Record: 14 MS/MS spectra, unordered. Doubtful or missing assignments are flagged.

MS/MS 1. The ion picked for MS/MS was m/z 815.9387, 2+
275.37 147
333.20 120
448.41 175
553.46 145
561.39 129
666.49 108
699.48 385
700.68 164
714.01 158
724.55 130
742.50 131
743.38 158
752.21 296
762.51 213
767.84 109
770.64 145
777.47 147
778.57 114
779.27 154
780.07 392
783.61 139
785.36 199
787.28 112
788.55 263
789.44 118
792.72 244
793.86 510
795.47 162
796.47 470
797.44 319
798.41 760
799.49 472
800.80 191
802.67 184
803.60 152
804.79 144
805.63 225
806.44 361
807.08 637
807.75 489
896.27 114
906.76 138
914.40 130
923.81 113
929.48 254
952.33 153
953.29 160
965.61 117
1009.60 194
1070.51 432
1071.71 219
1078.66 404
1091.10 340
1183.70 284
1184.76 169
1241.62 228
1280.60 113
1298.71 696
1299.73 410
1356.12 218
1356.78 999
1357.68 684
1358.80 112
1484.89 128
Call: [Carbamidomethyl]-FKDIFQEIYDKK, probability 75%
Precursor neutral mass: 1629.863 Da
Peak assignments:
ion	m/z
y2	275.37
y4	553.46
y5	666.49
y6	795.47
y8	1070.51
y9	1183.70
y10	1298.71
y11++	714.01
b2	333.20
b3	448.41
b4	561.39
b7	965.61
b8	1078.66
b9	1241.62
b10	1356.78
b11	1484.89
y6-H2O	777.47
y10-H2O	1280.60
prec-H2O++	807.08
y8 M+1	1071.71
y9 M+1	1184.76
y10 M+1	1299.73
b10 M+1	1357.68

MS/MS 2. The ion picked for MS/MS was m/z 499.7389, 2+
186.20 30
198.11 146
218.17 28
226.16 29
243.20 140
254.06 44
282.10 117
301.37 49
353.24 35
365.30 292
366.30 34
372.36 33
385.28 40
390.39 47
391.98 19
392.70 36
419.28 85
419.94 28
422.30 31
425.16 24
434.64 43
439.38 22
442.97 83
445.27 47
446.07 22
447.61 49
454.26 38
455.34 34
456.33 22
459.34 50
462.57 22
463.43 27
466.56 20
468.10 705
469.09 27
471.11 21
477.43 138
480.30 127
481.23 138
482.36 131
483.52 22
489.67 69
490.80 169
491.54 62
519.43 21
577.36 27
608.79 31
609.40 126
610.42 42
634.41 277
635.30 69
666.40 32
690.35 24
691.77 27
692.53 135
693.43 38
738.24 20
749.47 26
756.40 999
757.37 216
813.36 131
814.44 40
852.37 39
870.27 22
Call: [Carbamidomethyl]-GKFEDM[Oxidation]AK, probability 65%
Precursor neutral mass: 997.463 Da
Peak assignments:
ion	m/z
y2	218.17
y3	365.30
y4	480.30
y5	609.40
y6	756.40
y7++	442.97
b2	243.20
b3	390.39
b4	519.43
b5	634.41
b7	852.37
b2-NH3	226.16
b3-H2O	372.36
prec-H2O++	490.80
y3 M+1	366.30
y5 M+1	610.42
b5 M+1	635.30
y6 M+1	757.37

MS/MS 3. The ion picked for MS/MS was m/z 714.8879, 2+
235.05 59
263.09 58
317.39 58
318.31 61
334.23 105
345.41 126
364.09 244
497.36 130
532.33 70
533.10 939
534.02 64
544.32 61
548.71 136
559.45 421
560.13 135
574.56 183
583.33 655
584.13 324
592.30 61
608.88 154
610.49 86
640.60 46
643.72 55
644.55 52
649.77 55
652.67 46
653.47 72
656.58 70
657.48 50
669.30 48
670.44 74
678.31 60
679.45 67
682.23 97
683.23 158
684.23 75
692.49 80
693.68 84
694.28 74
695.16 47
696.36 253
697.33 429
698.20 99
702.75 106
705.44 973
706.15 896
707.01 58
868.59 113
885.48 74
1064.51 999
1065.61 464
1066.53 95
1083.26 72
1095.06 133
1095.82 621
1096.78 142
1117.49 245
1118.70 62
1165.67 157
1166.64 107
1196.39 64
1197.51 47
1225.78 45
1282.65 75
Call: [Carbamidomethyl]-M[Oxidation]EPLNNLQVAVK, probability 40%; M[Oxidation]E[Carbamidomethyl]PLNNLQVAVK, probability 5%
The site of the modification is ambiguous.
Precursor neutral mass: 1427.761 Da
Peak assignments for the first candidate:
ion	m/z
y3	317.39
y10	1095.82
y10++	548.71
b2	334.23
b11	1282.65
b10-H2O	1165.67
y8-NH3 or b7-NH3	868.59
prec-H2O++	705.44
y10 M+1	1096.78

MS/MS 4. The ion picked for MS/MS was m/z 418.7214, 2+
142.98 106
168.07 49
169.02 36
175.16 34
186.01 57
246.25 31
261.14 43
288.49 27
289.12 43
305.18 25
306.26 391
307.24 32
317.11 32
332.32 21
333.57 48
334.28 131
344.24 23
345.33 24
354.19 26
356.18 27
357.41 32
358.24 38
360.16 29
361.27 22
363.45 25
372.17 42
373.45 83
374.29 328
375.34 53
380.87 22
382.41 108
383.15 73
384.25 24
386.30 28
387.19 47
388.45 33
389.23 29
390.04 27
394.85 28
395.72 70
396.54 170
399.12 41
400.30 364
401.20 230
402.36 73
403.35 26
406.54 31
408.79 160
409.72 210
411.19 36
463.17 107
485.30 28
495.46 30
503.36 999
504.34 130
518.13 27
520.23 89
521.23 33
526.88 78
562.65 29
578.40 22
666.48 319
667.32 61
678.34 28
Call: [Carbamidomethyl]-IYEGAAR, probability 85%
Modified residues: carbamidomethylation on the N-terminus; Chemical formula: C36H57N11O12; Calculated monoisotopic mass: 835.4188 Da; Mass error: +11.3 ppm; Precursor neutral mass: 835.428 Da; Order taken from the database: none
Peak assignments:
ion	m/z
y1	175.16
y2	246.25
y4	374.29
y5	503.36
y6	666.48
b2	334.28
b3	463.17
b4	520.23
y5-H2O	485.30
a1	142.98
a2	306.26
prec-H2O++	409.72
y4 M+1	375.34
y5 M+1	504.34
b4 M+1	521.23
y6 M+1	667.32

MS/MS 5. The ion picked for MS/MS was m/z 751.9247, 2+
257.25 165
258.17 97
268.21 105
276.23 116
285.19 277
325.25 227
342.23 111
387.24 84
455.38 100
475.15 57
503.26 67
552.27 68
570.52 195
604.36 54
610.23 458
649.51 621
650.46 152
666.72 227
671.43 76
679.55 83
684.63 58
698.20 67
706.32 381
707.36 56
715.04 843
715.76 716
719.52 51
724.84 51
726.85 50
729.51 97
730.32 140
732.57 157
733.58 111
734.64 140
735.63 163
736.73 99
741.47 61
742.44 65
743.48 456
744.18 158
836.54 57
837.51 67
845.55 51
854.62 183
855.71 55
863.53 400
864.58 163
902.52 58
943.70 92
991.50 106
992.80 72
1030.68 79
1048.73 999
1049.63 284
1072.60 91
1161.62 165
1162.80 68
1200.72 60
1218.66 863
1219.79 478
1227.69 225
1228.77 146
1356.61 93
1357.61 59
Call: [Carbamidomethyl]-NLGIGKITPFEEK, probability 85%
Modified residues: carbamidomethylation on the N-terminus; Chemical formula: C68H111N17O21; Calculated monoisotopic mass: 1501.8140 Da; Mass error: +13.8 ppm; Precursor neutral mass: 1501.835 Da; Order taken from the database: I7-T8, F10-E11
Peak assignments:
ion	m/z
y2	276.23
y4	552.27
y5	649.51
y7	863.53
y8	991.50
y9	1048.73
y10	1161.62
y11	1218.66
y11++	610.23
y12++	666.72
b2	285.19
b3	342.23
b4	455.38
b8	854.62
b11	1227.69
b12	1356.61
y3-H2O	387.24
y7-H2O	845.55
y9-H2O	1030.68
y11-H2O	1200.72
b2-NH3	268.21
b3-NH3	325.25
b7-H2O	735.63
b8-H2O	836.54
b8-NH3	837.51
a2	257.25
y5 M+1	650.46
b7-H2O M+1	736.73
b8 M+1	855.71
y7 M+1	864.58
y9 M+1	1049.63
y10 M+1	1162.80
y11 M+1	1219.79
b11 M+1	1228.77
b12 M+1	1357.61

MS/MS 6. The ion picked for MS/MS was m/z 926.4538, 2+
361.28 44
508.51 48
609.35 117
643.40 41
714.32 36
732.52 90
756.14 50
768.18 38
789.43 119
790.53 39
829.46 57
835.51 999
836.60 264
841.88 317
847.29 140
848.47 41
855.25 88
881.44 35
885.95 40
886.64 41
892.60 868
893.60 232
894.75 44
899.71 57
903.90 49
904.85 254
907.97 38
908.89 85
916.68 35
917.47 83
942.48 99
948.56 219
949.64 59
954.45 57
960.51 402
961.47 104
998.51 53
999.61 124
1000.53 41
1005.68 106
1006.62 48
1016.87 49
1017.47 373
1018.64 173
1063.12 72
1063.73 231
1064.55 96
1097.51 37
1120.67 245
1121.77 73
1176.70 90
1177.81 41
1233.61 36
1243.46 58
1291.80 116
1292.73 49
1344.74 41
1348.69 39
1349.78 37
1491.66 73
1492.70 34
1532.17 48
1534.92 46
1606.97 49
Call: [Carbamidomethyl]-VAFGEDIDLPETFDAR, probability 30%; VAFGEDID[Carbamidomethyl]LPETFDAR, probability 30%; VAFGE[Carbamidomethyl]DIDLPETFDAR, probability 10%; VAFGED[Carbamidomethyl]IDLPETFDAR, probability 5%
The site of the modification is ambiguous.
Precursor neutral mass: 1850.893 Da
Peak assignments for the first candidate:
ion	m/z
y3	361.28
y4	508.51
y5	609.35
y7	835.51
y8	948.56
y9	1063.73
y10	1176.70
y11	1291.80
b7	789.43
b9	1017.47
b12	1344.74
b13	1491.66
b8-H2O	886.64
b9-H2O	999.61
prec-H2O++	917.47
b7 M+1	790.53
y7 M+1	836.60
y8 M+1	949.64
b9-H2O M+1	1000.53
b9 M+1	1018.64
y9 M+1	1064.55
y10 M+1	1177.81
y11 M+1	1292.73
b13 M+1	1492.70

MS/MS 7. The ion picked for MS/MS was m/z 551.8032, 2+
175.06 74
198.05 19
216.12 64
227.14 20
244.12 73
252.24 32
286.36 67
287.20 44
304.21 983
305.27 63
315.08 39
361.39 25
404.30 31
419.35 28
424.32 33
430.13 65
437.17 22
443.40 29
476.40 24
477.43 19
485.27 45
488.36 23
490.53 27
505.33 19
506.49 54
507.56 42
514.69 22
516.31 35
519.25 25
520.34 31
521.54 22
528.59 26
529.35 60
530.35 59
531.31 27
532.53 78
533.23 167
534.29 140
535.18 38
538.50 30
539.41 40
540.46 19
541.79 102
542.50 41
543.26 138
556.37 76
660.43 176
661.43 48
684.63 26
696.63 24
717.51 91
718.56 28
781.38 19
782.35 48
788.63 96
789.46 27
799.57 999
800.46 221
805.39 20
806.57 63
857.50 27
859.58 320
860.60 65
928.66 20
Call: [Carbamidomethyl]-SVAKLQDER, probability 75%
Precursor neutral mass: 1101.592 Da
Peak assignments:
ion	m/z
y1	175.06
y2	304.21
y3	419.35
y5	660.43
y6	788.63
y7	859.58
b2	244.12
b4	443.40
b5	556.37
b6	684.63
b7	799.57
b8	928.66
y4-H2O	529.35
b5-H2O	538.50
b5-NH3	539.41
a2	216.12
b5-NH3 M+1	540.46
y5 M+1	661.43
y6 M+1	789.46
b7 M+1	800.46
y7 M+1	860.60

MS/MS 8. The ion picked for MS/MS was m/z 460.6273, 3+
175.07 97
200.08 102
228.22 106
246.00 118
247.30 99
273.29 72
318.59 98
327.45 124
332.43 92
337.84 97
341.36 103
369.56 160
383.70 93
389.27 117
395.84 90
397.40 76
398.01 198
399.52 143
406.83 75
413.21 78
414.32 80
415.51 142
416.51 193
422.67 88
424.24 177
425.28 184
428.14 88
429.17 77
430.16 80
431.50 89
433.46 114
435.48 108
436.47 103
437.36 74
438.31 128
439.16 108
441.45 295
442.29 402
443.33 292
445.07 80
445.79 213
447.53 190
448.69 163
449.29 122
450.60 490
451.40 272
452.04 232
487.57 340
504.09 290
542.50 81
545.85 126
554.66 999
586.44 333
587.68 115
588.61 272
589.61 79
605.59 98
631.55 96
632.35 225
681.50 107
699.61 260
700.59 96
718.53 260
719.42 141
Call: [Carbamidomethyl]-SKTHAVLVALKR, probability 60%
Precursor neutral mass: 1378.860 Da
Peak assignments:
ion	m/z
y1	175.07
y3	416.51
y4	487.57
y5	586.44
y6	699.61
y8++	435.48
y9++	504.09
y10++	554.66
b2	273.29
b6	681.50
b6++	341.36
b7++	398.01
b8++	447.53
y6 M+1	700.59

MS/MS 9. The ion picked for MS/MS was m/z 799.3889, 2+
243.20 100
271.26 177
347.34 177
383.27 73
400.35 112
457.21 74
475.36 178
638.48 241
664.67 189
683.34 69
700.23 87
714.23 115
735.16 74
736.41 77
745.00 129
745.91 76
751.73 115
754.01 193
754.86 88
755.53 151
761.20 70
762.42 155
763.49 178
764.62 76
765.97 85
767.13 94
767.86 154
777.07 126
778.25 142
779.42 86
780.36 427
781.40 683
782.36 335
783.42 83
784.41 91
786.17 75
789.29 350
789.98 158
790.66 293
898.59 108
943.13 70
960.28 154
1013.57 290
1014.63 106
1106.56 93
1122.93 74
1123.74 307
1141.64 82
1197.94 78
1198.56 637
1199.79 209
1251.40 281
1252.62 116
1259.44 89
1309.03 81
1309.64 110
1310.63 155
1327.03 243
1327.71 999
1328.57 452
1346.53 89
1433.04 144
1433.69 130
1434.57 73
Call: [Carbamidomethyl]-NVEGQDM[Oxidation]LYQSLK, probability 70%
Precursor neutral mass: 1596.763 Da
Peak assignments:
ion	m/z
y3	347.34
y4	475.36
y5	638.48
y7	898.59
y8	1013.57
y9	1141.64
y10	1198.56
y11	1327.71
y11++	664.67
b2	271.26
b3	400.35
b4	457.21
b6	700.23
b9	1123.74
y11-H2O	1309.64
b3-NH3	383.27
b6-NH3	683.34
b9-NH3	1106.56
b12-H2O	1433.69
a2 or y2-NH3	243.20
y11-NH3 or a11	1310.63
prec-H2O++	790.66
y8 M+1	1014.63
y11 M+1	1328.57
b12-H2O M+1	1434.57

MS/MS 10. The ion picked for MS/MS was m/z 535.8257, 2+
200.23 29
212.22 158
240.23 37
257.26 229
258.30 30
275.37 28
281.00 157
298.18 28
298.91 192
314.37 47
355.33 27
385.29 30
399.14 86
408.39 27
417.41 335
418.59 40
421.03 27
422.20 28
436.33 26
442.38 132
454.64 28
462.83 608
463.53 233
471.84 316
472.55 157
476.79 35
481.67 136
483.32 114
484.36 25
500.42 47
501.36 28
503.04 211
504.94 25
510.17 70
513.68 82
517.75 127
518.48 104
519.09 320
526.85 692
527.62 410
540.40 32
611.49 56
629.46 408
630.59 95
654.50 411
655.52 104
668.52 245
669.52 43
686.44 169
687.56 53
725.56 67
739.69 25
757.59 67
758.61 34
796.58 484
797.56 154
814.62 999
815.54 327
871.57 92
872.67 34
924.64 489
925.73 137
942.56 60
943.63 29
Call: [Carbamidomethyl]-AKGKPDAAKK, probability 75%
Precursor neutral mass: 1069.637 Da
Peak assignments:
ion	m/z
y2	275.37
y4	417.41
y6	629.46
y7	757.59
y8	814.62
y9++	471.84
b2	257.26
b3	314.37
b4	442.38
b6	654.50
b7	725.56
b8	796.58
b9	924.64
y6-H2O	611.49
b2-NH3	240.23
prec-H2O++	526.85
y4 M+1	418.59
y6 M+1	630.59
b6 M+1	655.52
y7 M+1	758.61
y8 M+1	815.54
b9 M+1	925.73

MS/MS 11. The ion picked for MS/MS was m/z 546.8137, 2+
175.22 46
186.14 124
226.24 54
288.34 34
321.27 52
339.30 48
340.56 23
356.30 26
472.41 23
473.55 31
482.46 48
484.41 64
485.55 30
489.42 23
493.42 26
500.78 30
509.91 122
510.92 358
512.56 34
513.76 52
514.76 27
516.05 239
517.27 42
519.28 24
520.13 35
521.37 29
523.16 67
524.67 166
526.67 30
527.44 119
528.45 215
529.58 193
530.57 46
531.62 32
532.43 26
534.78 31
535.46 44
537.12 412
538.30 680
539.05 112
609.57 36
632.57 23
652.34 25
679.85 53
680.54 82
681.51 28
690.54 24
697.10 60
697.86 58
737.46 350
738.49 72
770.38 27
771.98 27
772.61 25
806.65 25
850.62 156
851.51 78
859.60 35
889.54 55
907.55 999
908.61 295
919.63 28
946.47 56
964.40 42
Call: [Carbamidomethyl]-KGIGPVYSSK, probability 65%; K[Carbamidomethyl]GIGPVYSSK, probability 10%
The site of the modification is ambiguous.
Precursor neutral mass: 1091.613 Da
Peak assignments for the first candidate:
ion	m/z
y3	321.27
y4	484.41
y6	680.54
y7	737.46
y8	850.62
y9	907.55
b1	186.14
b3	356.30
b6	609.57
b7	772.61
b8	859.60
b9	946.47
y9-H2O	889.54
b2-NH3	226.24
b3-NH3	339.30
b5-NH3	493.42
y6 M+1	681.51
y7 M+1	738.49
y8 M+1	851.51
y9 M+1	908.61

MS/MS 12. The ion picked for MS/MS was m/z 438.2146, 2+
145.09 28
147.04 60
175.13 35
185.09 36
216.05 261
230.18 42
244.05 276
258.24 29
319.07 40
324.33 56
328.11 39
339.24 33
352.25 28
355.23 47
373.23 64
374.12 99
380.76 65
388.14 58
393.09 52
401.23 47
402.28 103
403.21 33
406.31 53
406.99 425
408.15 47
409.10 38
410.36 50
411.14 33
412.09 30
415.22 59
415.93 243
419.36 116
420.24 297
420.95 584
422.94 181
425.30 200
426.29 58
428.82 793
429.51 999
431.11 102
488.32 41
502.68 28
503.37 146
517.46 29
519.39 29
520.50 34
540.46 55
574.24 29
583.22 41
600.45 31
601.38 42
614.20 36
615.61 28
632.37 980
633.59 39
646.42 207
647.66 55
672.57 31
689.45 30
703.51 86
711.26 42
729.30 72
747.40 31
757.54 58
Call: [Carbamidomethyl]-DAEDLQK, probability 50%; D[Carbamidomethyl]AEDLQK, probability 35%
The site of the modification is ambiguous.
Precursor neutral mass: 874.415 Da
Peak assignments for the first candidate:
ion	m/z
y1	147.04
y3	388.14
y4	503.37
y5	632.37
y6	703.51
b2	244.05
b3	373.23
b4	488.32
b5	601.38
b6	729.30
b3-H2O	355.23
b5-H2O	583.22
b6-H2O	711.26
a1	145.09
a2	216.05
prec-H2O++	429.51

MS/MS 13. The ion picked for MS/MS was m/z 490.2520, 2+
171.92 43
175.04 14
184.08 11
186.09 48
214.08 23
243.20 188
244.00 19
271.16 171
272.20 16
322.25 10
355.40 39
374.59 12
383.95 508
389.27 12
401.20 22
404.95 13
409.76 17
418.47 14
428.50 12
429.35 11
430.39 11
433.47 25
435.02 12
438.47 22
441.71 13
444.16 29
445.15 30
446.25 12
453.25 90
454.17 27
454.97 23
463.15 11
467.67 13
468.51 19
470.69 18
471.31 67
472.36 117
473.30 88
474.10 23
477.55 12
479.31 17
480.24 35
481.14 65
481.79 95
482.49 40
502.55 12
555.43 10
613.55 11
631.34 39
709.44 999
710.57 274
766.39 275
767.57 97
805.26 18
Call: unidentified
Precursor neutral mass: 978.489 Da

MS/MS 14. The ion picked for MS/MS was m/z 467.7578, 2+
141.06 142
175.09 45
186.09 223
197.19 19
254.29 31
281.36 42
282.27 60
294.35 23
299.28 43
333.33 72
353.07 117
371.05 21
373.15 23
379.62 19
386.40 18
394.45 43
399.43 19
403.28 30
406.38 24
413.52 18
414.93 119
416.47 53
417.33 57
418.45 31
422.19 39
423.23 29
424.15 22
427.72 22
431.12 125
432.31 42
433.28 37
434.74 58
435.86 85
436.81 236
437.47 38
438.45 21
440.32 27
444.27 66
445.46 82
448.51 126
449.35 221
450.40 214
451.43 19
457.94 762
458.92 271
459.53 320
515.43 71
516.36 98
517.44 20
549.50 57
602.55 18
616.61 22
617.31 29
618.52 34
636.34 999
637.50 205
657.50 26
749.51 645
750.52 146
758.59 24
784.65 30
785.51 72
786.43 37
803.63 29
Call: [Carbamidomethyl]-KISSESAR, probability 85%; K[Carbamidomethyl]ISSESAR, probability 5%
The site of the modification is ambiguous.
Modified residues: carbamidomethylation on the N-terminus; Chemical formula: C37H67N13O15; Calculated monoisotopic mass: 933.4880 Da; Mass error: +14.0 ppm; Precursor neutral mass: 933.501 Da; Order taken from the database: S4-E5, S6-A7
Peak assignments for the first candidate:
ion	m/z
y1	175.09
y3	333.33
y6	636.34
y7	749.51
b1	186.09
b2	299.28
b3	386.40
y4-H2O	444.27
b2-H2O	281.36
b2-NH3	282.27
y6 M+1	637.50
y7 M+1	750.52

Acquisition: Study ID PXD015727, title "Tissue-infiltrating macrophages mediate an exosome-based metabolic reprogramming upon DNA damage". The sample was taken from Mus musculus. Protease: trypsin. Acquisition instrument: LTQ Orbitrap. Low-resolution MS/MS; allow 0.5 m/z on fragment masses.